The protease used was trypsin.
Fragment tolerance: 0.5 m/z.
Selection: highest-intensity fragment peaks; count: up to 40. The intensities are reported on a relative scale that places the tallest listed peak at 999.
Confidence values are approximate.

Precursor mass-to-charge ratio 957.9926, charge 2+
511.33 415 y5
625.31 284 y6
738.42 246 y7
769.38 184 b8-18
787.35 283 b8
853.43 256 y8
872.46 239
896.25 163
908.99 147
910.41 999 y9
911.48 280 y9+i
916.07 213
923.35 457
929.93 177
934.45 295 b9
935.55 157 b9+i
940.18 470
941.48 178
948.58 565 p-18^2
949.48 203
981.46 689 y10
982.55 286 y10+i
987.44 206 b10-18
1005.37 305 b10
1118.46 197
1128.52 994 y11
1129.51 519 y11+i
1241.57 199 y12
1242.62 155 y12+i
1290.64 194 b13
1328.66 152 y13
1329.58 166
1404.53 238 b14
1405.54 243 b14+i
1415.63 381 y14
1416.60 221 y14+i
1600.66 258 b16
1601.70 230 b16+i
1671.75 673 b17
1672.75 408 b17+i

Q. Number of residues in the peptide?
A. A total of 19 residues.

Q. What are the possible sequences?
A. VGDEVSSLFAGDLNPVAPK (almost certain)

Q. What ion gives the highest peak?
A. m/z 910.41: y9, the last 9 residues (GDLNPVAPK), charge 1+.